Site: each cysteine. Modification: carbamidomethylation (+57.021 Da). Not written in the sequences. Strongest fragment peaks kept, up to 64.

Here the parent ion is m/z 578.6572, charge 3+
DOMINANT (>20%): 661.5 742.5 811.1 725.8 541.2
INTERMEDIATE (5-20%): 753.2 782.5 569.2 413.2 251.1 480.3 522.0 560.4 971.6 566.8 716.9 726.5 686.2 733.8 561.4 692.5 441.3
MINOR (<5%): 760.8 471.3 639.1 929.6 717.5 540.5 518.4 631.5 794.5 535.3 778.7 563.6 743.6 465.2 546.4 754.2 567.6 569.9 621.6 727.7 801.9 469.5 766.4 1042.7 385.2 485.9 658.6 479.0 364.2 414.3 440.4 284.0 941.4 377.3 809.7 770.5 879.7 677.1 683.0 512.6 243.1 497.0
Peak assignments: 413.2 is b4, 414.3 is b4 13C, 480.3 is y4, 541.2 is y14(3+), 569.2 is b10-18(2+), 661.5 is y11(2+), 692.5 is y6, 725.8 is y12(2+), 766.4 is b7, 782.5 is y13(2+), 811.1 is y14(2+), 929.6 is b8, 1042.7 is b9
ID: LGLEPQQYILVSAHR(+10.01)
Probability correct: 0.99
Formula: C72[13C]6H126N18[15N]4O22
Monoisotopic mass: 1732.9500 Da
Mass error: -0.1 ppm
Explained intensity: 46%
Bond coverage: 8 of 14
Taxon: Staphylococcus aureus

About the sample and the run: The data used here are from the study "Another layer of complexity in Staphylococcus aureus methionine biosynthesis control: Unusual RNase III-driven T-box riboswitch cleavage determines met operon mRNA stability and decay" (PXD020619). The material is from Staphylococcus aureus subsp. aureus str. Newman. The digestion used trypsin. Precursor fragmentation: CID. Fragment masses are of low resolution, good to about 0.5 m/z.